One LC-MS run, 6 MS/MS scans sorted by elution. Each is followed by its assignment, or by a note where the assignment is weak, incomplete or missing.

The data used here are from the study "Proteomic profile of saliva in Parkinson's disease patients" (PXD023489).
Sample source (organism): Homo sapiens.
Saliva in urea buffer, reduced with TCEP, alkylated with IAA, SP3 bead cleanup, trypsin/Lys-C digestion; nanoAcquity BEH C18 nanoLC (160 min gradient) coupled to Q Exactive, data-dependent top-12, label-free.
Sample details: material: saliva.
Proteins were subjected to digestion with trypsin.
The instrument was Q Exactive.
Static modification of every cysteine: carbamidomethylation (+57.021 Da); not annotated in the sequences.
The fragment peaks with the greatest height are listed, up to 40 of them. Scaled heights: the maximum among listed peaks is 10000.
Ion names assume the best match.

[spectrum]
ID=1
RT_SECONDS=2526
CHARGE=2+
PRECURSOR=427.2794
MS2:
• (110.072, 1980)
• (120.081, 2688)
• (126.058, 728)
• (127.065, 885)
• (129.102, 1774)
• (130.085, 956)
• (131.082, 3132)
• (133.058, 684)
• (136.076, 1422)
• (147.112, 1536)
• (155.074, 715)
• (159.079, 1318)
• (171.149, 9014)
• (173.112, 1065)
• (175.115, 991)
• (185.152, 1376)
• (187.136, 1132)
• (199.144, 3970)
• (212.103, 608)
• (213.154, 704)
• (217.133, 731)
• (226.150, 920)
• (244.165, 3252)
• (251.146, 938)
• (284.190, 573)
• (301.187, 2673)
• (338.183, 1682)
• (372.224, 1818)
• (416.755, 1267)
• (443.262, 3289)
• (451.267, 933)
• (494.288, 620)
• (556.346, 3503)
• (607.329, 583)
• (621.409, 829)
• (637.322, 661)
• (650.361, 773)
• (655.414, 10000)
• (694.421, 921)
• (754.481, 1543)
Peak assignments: 244.165 y2 +KP | 301.187 y3 +G | 372.224 y4 +A | 655.414 y7 +IIG | 754.481 y8 +V | 199.144 b2 +VV | 171.149 a2
Candidate peptides:
  VVIIGAGKP | 99%
Elemental formula: C40H72N10O10 | Calculated monoisotopic mass: 852.5433 Da | Cleavages seen: 5 of 8 | Cleavage: one end was not made by the enzyme

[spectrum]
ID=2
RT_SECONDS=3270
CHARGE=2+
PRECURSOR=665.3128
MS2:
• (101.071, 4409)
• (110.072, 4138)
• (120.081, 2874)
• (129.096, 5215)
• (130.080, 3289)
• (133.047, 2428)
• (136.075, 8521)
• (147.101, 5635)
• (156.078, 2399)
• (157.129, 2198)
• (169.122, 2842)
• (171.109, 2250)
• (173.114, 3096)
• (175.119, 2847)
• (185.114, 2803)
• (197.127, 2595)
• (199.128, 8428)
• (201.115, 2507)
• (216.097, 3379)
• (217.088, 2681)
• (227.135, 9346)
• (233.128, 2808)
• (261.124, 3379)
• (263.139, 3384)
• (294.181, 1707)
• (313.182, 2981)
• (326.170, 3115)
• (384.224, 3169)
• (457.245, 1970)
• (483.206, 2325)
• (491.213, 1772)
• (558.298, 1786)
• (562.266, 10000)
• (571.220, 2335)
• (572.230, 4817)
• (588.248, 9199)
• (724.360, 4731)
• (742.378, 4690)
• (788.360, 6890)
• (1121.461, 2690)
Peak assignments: 588.248 y5 | 261.124 b2 +YP | 457.245 b4 +PV | 558.298 b5 +T | 742.378 b7 +PS | 216.097 y2-H2O | 571.220 y5-NH3 | 233.128 a2 | 294.181 internal-PPV | 483.206 internal-PPCQ | 101.071 imm Q | 136.075 imm Y
Candidate peptides:
  YPPVTPSPPCQS | 75%
  anything else | 25%

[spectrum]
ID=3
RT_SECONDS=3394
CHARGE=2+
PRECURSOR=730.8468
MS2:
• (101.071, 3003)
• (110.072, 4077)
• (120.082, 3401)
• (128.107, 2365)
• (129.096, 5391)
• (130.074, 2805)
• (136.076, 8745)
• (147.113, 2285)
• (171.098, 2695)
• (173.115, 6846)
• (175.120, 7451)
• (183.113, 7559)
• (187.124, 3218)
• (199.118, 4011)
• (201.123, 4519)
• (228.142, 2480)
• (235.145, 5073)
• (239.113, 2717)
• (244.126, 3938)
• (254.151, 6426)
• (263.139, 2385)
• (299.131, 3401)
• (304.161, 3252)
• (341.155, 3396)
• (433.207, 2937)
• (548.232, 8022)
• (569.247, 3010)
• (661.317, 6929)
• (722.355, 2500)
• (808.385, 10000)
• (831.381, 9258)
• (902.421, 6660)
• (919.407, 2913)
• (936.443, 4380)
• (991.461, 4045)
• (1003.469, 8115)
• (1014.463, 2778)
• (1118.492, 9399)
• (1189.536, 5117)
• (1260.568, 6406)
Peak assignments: 175.120 y1 +R | 569.247 y4 +YCA | 831.381 y6 +VY | 902.421 y7 +A | 1003.469 y8 +T | 1118.492 y9 +D | 1189.536 y10 +A | 1260.568 y11 +A | 201.123 b2 +VT | 183.113 b2-H2O | 254.151 b3-H2O | 235.145 internal-VY-CO | 263.139 internal-VY | 136.076 imm Y
Candidate peptides:
  VTAADTAVYYCAR | 99%
Elemental formula: C63H97N17O21S | Calculated monoisotopic mass: 1459.6766 Da | Cleavages seen: 8 of 12 | Cleavage: one end was not made by the enzyme

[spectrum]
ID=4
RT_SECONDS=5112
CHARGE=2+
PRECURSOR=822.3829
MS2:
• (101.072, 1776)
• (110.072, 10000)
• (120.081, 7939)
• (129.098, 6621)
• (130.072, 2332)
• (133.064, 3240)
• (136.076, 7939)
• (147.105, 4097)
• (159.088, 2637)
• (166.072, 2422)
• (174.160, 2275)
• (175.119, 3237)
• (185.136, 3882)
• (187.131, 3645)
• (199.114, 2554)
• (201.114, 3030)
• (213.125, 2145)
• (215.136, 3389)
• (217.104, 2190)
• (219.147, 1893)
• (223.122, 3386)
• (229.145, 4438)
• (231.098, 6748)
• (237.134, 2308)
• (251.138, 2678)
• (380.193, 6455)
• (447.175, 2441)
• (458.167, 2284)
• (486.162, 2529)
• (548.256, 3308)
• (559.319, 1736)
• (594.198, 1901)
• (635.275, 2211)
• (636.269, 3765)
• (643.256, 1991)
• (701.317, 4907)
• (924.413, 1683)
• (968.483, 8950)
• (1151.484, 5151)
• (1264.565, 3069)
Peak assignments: 1151.484 y10 | 1264.565 y11 +I | 701.317 y12²⁺ +H | 380.193 b3 +IEH | 215.136 a2 | 110.072 imm H
Candidate peptides:
  IEHIMEDLDTNADK | 55%
  anything else | 45%

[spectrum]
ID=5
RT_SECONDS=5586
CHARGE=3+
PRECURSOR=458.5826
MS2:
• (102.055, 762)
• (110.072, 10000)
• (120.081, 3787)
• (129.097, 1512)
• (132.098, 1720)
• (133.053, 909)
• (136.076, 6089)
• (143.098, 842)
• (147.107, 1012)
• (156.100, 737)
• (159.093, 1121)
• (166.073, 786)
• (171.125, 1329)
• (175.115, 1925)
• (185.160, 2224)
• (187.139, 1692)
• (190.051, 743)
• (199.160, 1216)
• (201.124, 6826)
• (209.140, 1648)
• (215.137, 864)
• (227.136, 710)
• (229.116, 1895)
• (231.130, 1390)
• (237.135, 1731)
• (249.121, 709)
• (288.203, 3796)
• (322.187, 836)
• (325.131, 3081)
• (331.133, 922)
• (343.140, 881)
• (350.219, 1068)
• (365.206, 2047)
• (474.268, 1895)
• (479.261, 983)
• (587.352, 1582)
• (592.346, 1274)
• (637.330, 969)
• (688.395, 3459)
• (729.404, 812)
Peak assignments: 237.135 b2 +HV | 350.219 b3 +I | 479.261 b4 +E | 592.346 b5 +I | 729.404 b6 +H | 365.206 b6²⁺ | 231.130 b4-H2O²⁺ | 209.140 a2 | 102.055 imm E | 110.072 imm H | 136.076 imm Y
Candidate peptides:
  HVIEIHIVHYN | 55%
  anything else | 45%

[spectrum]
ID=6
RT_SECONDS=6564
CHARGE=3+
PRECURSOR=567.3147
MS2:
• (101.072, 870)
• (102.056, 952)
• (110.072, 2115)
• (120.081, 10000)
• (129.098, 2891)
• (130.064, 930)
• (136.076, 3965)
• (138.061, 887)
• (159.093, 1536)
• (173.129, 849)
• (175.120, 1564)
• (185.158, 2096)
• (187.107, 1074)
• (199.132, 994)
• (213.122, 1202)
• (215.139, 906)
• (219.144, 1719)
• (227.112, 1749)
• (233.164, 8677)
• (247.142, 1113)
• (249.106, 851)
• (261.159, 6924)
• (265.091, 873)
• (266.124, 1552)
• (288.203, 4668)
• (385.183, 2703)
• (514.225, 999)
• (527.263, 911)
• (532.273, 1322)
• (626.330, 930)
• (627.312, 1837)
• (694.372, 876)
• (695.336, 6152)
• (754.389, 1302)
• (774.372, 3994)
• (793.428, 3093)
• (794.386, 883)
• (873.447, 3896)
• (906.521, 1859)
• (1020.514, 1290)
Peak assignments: 175.120 y1 +R | 288.203 y2 +L | 532.273 y4 +ED | 695.336 y5 +Y | 906.521 b8 | 102.056 imm E | 136.076 imm Y
Candidate peptides:
  VLKPEPELVYEDLR | 85%
  anything else | 15%
Elemental formula: C78H126N18O24 | Calculated monoisotopic mass: 1698.9192 Da | Cleavages seen: 5 of 13 | Cleavage: one end was not made by the enzyme